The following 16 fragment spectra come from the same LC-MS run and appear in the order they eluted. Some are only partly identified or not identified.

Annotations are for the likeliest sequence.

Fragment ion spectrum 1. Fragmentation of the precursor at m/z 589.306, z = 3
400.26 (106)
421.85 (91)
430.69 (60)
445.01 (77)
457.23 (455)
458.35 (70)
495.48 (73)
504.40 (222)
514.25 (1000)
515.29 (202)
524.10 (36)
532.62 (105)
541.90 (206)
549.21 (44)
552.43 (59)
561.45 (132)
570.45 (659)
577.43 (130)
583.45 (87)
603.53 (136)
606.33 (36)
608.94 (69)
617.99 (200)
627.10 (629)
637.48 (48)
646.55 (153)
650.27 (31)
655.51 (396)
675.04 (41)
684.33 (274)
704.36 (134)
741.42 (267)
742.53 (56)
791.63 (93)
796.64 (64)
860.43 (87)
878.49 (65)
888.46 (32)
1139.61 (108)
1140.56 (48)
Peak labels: 400.26 -> y4, 457.23 -> y5 +G, 514.25 -> y6 +G, 684.33 -> y8 +GL, 741.42 -> y9 +G, 888.46 -> y10 +F, 603.53 -> b4, 704.36 -> b5 +T, 791.63 -> b6 +S, 878.49 -> b7 +S, 541.90 -> b9++ +FG, 1139.61 -> b10 +G, 570.45 -> b10++, 627.10 -> b11++ +L, 655.51 -> b12++ +G, 796.64 -> b16++, 608.94 -> y14-H2O++, 860.43 -> b7-H2O, 561.45 -> b10-H2O++, 646.55 -> b12-H2O++, 675.04 -> b13-H2O++, 504.40 -> b8-H2O++ or a3, 617.99 -> y14++ or b11-H2O++, 583.45 -> parent-H2O+++, 458.35 -> y5 M+1, 742.53 -> y9 M+1, 1140.56 -> b10 M+1
Candidates:
  (+229.16)-QSSATSSFGGLGGGS(-18.01)VR (prob. 80%)

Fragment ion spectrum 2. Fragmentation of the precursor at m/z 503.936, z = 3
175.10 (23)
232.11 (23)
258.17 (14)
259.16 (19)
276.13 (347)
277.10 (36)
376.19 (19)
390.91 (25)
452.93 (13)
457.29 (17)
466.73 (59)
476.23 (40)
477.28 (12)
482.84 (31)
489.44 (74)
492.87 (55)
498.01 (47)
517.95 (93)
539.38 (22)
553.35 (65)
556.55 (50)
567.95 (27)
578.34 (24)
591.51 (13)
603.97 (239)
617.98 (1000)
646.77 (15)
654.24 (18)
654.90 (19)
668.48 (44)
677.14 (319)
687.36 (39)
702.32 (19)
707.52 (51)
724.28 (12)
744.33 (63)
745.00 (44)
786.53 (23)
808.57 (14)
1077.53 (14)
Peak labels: 175.10 -> y1 +R, 276.13 -> y2 +T, 476.23 -> y4 +AE, 724.28 -> y6 +PE(+21.98), 457.29 -> b2 +(+229.16)-VQ, 687.36 -> b4 +VM, 786.53 -> b5 +V, 517.95 -> b7++ +PE(+21.98), 553.35 -> b8++ +A, 617.98 -> b9++ +E, 668.48 -> b10++ +T, 539.38 -> b3-NH3, 498.01 -> parent-H2O+++, 477.28 -> y4 M+1
Candidates:
  (+229.16)-VQVMVPEAETR with a sodium ion in place of a proton (+21.982 Da) (unlocalised) (prob. 90%)

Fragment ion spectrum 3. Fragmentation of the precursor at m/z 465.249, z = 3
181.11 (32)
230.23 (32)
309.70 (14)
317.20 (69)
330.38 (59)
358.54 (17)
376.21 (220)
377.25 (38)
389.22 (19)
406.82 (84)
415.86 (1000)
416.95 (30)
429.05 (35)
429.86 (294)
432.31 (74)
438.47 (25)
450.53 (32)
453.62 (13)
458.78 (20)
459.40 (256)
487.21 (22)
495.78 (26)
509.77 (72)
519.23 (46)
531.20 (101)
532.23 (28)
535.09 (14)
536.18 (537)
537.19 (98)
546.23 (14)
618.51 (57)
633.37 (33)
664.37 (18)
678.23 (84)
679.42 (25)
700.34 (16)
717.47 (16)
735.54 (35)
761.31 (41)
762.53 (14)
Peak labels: 376.21 -> y1 +K(+229.16), 536.18 -> y2 +C(+57.02), 633.37 -> y3 +P, 317.20 -> y3++, 432.31 -> y5++ +FT(-18.01), 531.20 -> b2 +(+229.16)-WD, 678.23 -> b3 +F, 761.31 -> b4 +T(-18.01), 429.86 -> b5++ +P, 509.77 -> b6++ +C(+57.02), 519.23 -> y2-NH3, 459.40 -> parent-H2O+++, 377.25 -> y1 M+1, 532.23 -> b2 M+1, 537.19 -> y2 M+1, 679.42 -> b3 M+1
Candidates:
  (+229.16)-WDFT(-18.01)PC(+57.02)K(+229.16) (prob. 90%)

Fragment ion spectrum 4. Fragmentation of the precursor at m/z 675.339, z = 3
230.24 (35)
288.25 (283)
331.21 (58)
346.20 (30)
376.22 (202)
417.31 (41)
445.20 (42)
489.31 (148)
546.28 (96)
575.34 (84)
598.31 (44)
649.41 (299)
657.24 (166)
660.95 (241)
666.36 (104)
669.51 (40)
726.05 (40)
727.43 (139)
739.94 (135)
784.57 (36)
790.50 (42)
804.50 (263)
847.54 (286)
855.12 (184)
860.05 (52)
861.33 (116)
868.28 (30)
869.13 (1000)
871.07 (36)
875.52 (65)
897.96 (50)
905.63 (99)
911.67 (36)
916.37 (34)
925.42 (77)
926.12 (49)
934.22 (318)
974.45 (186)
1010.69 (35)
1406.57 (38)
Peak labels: 288.25 -> y2 +LR, 417.31 -> y3 +E, 546.28 -> y4 +E, 875.52 -> y7 +AEE, 649.41 -> y11++, 847.54 -> y15++, 331.21 -> b1 +(+229.16)-T, 598.31 -> b4 +PAV, 727.43 -> b5 +E, 784.57 -> b6 +G, 575.34 -> b9++ +LTE(+21.98), 739.94 -> b12++ +AEE, 869.13 -> b14++ +EE, 925.42 -> b15++ +L, 657.24 -> y5-H2O, 666.36 -> b11-H2O++, 860.05 -> b14-H2O++, 804.50 -> y6 or b13++, 669.51 -> parent-H2O+++
Candidates:
  (+229.16)-TPAVEGLTEAEEEELR + a sodium ion in place of a proton (+21.982 Da) (site open) (prob. 90%)

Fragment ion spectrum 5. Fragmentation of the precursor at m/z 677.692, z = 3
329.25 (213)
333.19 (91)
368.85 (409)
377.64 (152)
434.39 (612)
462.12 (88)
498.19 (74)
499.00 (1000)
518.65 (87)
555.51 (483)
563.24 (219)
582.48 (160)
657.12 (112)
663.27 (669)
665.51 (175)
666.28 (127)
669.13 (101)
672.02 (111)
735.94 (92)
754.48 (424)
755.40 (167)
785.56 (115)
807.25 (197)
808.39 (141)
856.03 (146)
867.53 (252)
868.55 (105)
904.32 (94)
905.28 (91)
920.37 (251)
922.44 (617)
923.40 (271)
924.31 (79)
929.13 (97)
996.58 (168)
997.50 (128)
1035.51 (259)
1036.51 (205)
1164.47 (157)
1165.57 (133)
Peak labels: 563.24 -> y5, 807.25 -> y7 +ED, 922.44 -> y8 +D, 1035.51 -> y9 +L, 518.65 -> y9++, 1164.47 -> y10 +E, 329.25 -> b1 +(+229.16)-V, 582.48 -> b4 +PGV, 754.48 -> b6 +TA, 867.53 -> b7 +I, 434.39 -> b7++, 996.58 -> b8 +E, 499.00 -> b8++, 555.51 -> b9++ +L, 785.56 -> b13++, 929.13 -> b16++ +GT(-18.01)F, 665.51 -> b5-H2O, 462.12 -> y4 or y8++, 672.02 -> parent-H2O+++, 755.40 -> b6 M+1, 868.55 -> b7 M+1, 923.40 -> y8 M+1, 997.50 -> b8 M+1, 1036.51 -> y9 M+1, 1165.57 -> y10 M+1
Candidates:
  (+229.16)-VPGVTAIELDEDTGT(-18.01)FR (prob. 35%)

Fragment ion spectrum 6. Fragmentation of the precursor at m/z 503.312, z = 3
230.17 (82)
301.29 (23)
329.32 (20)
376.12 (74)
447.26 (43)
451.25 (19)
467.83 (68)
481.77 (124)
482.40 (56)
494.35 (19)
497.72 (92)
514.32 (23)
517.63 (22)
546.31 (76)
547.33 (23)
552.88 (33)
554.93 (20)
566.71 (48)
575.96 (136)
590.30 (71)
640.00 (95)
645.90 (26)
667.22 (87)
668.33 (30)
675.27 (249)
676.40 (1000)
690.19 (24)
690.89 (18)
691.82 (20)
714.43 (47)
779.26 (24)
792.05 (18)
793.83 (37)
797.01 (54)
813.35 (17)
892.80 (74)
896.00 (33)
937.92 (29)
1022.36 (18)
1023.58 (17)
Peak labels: 447.26 -> y2 +AK(+229.16), 546.31 -> y3 +V, 497.72 -> y7++, 554.93 -> y8++ +N, 590.30 -> y9++ +A, 514.32 -> b3 +(+229.16)-VAN, 481.77 -> b7++, 566.71 -> b9++ +VA, 301.29 -> a1, 547.33 -> y3 M+1
Candidates:
  (+229.16)-VANIIAEVAK(+229.16) + a sodium ion in place of a proton (+21.982 Da) (site open) (prob. 40%)

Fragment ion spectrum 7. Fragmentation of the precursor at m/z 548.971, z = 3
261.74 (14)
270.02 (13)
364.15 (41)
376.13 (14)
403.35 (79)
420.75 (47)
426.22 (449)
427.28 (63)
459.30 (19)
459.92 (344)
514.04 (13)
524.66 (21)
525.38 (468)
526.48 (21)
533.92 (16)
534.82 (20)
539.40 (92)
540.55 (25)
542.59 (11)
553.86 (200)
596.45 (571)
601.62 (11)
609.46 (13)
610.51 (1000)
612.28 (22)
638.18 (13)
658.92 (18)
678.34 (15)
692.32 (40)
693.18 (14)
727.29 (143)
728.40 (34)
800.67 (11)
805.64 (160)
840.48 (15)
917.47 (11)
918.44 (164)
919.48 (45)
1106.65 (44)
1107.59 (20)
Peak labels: 426.22 -> y4, 539.40 -> y5 +I, 596.45 -> y6 +G, 727.29 -> y7 +M, 364.15 -> y7++, 840.48 -> y8 +L, 420.75 -> y8++, 692.32 -> b4, 805.64 -> b5 +L, 403.35 -> b5++, 918.44 -> b6 +L, 459.92 -> b6++, 525.38 -> b7++ +M, 1106.65 -> b8 +G, 553.86 -> b8++, 610.51 -> b9++ +I, 427.28 -> y4 M+1, 540.55 -> y5 M+1, 693.18 -> b4 M+1, 728.40 -> y7 M+1, 919.48 -> b6 M+1, 1107.59 -> b8 M+1
Candidates:
  (+229.16)-AVEYLLMGIPGD(-18.01)R (prob. 80%)

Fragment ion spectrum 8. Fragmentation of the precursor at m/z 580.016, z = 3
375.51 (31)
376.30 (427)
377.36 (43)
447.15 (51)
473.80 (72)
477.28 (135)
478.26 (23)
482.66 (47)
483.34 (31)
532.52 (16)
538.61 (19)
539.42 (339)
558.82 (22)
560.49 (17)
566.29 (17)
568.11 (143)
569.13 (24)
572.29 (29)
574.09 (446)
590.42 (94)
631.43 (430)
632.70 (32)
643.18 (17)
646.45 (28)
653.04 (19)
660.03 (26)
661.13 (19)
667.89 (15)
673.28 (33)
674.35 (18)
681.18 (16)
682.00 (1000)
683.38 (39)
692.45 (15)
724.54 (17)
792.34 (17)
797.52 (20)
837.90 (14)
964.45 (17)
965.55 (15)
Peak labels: 376.30 -> y1 +K(+229.16), 477.28 -> y2 +T, 590.42 -> y3 +L, 632.70 -> y10++, 447.15 -> b6++, 482.66 -> b7++ +A, 539.42 -> b8++ +L, 631.43 -> b10++ +AL, 682.00 -> b11++ +T, 572.29 -> y3-H2O, 574.09 -> parent-H2O+++, 377.36 -> y1 M+1, 478.26 -> y2 M+1
Candidates:
  (+229.16)-MINGFTALALTK(+229.16) (prob. 99%)

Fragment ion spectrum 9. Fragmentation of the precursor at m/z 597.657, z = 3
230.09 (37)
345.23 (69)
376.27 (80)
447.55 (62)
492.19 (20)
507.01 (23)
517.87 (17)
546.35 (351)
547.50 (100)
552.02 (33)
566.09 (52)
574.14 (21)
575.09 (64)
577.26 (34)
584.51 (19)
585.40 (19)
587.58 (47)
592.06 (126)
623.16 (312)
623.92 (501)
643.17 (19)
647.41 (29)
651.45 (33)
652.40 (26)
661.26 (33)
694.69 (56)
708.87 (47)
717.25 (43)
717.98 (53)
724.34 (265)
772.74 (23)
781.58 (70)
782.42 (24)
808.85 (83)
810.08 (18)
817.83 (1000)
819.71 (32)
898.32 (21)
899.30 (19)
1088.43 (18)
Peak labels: 376.27 -> y1 +K(+229.16), 546.35 -> y3 +GL, 447.55 -> y6++ +PLD(+21.98), 724.34 -> y10++, 345.23 -> b1 +(+229.16)-D, 492.19 -> b2 +F, 898.32 -> b5 +MFQ, 623.16 -> b3 or b8++, 592.06 -> parent-H2O+++, 547.50 -> y3 M+1
Candidates:
  (+229.16)-DFMFQPLDGLK(+229.16) plus a sodium ion in place of a proton (+21.982 Da), site not determined (prob. 90%)

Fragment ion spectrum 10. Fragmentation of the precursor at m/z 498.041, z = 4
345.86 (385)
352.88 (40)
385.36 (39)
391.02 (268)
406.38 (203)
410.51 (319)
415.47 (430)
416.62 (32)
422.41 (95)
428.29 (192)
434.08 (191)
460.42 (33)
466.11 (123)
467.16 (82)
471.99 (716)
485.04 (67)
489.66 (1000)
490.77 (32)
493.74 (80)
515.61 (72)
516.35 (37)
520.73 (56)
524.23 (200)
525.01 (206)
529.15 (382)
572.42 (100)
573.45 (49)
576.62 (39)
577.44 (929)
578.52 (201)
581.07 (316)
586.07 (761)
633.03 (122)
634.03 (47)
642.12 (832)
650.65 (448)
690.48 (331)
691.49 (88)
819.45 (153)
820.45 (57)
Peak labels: 572.42 -> y3 +LT(-18.01)K(+229.16), 415.47 -> y5++ +EQ, 471.99 -> y6++ +L, 529.15 -> y7++ +N, 586.07 -> y8++ +N, 650.65 -> y9++ +E, 577.44 -> b3 +(+229.16)-ISF, 690.48 -> b4 +L, 819.45 -> b5 +E, 524.23 -> b7++ +NN, 581.07 -> b8++ +L, 493.74 -> parent-H2O++++, 573.45 -> y3 M+1, 578.52 -> b3 M+1, 691.49 -> b4 M+1, 820.45 -> b5 M+1
Candidates:
  (+229.16)-ISFLENNLEQLT(-18.01)K(+229.16) (prob. 65%)
  (+229.16)-ISFLENNLE(-18.01)QLTK(+229.16) (prob. 20%)

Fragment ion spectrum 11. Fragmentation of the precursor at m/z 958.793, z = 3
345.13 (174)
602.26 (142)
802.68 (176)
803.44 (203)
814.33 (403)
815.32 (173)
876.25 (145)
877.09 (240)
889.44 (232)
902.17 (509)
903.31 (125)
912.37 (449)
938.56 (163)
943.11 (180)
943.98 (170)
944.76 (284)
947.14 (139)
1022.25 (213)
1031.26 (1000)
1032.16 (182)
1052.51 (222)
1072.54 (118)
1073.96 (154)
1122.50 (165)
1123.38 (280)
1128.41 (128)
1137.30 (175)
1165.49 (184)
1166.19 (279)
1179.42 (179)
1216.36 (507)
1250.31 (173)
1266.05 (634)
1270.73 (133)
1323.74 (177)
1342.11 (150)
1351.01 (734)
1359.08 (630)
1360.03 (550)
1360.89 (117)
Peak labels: no ion series assigned
Candidates: unknown

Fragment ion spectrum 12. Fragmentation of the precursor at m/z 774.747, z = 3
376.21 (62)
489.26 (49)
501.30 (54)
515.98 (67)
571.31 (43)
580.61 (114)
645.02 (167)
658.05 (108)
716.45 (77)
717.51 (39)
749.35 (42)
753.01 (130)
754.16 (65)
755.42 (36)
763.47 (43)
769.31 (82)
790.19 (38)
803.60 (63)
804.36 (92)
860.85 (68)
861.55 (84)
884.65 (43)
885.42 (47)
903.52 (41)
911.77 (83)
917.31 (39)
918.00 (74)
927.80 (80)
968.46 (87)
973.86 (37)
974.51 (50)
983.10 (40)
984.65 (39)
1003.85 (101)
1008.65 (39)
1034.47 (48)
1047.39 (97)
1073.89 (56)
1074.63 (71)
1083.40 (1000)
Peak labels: 376.21 -> y1 +K(+229.16), 489.26 -> y2 +L, 716.45 -> y4 +NL, 1008.65 -> y6 +YE, 580.61 -> y7++ +E(+21.98), 645.02 -> y8++ +E, 911.77 -> y12++, 968.46 -> y13++ +I, 1003.85 -> y14++ +A, 501.30 -> b3 +(+229.16)-SAI, 1034.47 -> b7, 658.05 -> b9++ +EE(+21.98), 804.36 -> b11++ +YE, 860.85 -> b12++ +N, 717.51 -> y4 M+1
Candidates:
  (+229.16)-SAIYQLEEEYENLLK(+229.16) with a sodium ion in place of a proton (+21.982 Da); the site is not settled (prob. 90%)

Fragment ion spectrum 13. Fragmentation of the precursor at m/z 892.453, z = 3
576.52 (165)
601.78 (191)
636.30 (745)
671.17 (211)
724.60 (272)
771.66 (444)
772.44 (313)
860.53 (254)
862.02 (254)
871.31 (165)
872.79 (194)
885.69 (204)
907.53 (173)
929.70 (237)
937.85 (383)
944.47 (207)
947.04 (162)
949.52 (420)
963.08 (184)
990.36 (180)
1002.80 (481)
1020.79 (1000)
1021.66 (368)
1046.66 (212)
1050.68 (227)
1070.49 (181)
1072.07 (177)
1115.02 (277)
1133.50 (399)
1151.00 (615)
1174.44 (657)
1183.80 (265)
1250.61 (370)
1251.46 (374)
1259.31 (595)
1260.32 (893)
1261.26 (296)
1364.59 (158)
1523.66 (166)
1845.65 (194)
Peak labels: no ion series assigned
Candidates: none found

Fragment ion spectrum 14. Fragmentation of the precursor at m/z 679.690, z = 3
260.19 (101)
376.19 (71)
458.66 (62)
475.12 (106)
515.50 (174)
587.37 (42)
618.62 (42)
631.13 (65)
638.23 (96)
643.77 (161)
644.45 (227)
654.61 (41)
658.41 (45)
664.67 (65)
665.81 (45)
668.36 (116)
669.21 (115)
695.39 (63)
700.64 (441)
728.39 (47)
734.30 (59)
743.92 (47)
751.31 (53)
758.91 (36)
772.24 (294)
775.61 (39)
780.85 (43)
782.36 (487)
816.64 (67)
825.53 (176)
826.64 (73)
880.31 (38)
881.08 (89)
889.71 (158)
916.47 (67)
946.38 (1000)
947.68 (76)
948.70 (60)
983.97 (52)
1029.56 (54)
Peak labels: 260.19 -> y2 +IQ, 638.23 -> y5 +YSQ, 751.31 -> y6 +I, 916.47 -> b6, 1029.56 -> b7 +I, 515.50 -> b7++, 643.77 -> b9++ +QE, 700.64 -> b10++ +I, 782.36 -> b11++ +Y, 825.53 -> b12++ +S, 889.71 -> b13++ +Q, 946.38 -> b14++ +I, 734.30 -> y6-NH3, 475.12 -> y4 or b2
Candidates:
  (+229.16)-NMAEQIIQEIYSQIQ (prob. 90%)

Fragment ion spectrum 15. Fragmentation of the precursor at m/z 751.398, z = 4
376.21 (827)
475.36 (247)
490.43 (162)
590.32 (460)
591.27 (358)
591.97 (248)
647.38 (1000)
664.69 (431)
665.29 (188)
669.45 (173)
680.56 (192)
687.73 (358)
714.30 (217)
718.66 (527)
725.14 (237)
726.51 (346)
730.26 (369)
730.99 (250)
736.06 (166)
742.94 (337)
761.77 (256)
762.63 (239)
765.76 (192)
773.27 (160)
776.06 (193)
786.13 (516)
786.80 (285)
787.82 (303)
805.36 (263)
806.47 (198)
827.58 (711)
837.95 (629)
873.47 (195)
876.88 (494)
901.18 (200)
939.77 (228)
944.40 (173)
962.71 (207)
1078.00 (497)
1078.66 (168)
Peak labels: 376.21 -> y1 +K(+229.16), 475.36 -> y2 +V, 590.32 -> y3 +D, 647.38 -> y4 +G, 718.66 -> y5 +A, 837.95 -> y14++, 827.58 -> b8, 730.26 -> b13++, 944.40 -> y7 or b17++
Candidates:
  C(+57.02)PLVGSNVPWAFMQGEIATILAGDVK(+229.16) (prob. 90%)

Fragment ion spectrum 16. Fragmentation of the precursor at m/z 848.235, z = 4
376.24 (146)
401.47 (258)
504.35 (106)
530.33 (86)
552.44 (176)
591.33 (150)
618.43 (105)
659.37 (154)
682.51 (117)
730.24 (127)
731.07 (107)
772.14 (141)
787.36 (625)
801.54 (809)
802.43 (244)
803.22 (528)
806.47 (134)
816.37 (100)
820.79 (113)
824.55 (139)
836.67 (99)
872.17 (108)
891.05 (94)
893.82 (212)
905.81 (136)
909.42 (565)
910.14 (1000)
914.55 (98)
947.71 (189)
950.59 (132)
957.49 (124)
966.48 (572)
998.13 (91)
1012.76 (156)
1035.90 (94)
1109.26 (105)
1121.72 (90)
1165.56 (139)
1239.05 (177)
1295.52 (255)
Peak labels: 376.24 -> y1 +K(+229.16), 504.35 -> y2 +Q, 591.33 -> y3 +S, 801.54 -> y5 +PL, 401.47 -> y5++, 914.55 -> y6 +I, 787.36 -> y12++, 836.67 -> y13++ +V, 893.82 -> y14++ +N, 1121.72 -> b9, 682.51 -> b11++ +LE, 803.22 -> b13++ +QL, 909.42 -> b15++ +NV, 966.48 -> b16++ +I, 1165.56 -> b20++, 1239.05 -> b21++ +F, 1295.52 -> b22++ +I, 802.43 -> y5 M+1
Candidates:
  (+229.16)-FTAPSMASVLEQLNVIN(+0.98)GILFIPLSQK(+229.16) (prob. 55%)
  (+229.16)-FTAPSMASVLEQLN(+0.98)VINGILFIPLSQK(+229.16) (prob. 10%)

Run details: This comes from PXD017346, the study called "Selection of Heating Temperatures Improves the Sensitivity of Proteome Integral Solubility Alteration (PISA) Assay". Source species: Homo sapiens. Experimental condition: material: cell line lysate. The proteins had been digested by trypsin. Mass spectrometer: Orbitrap Fusion. Fragmentation method: CID. Fragments were measured at unit resolution, so match them within 0.5 m/z.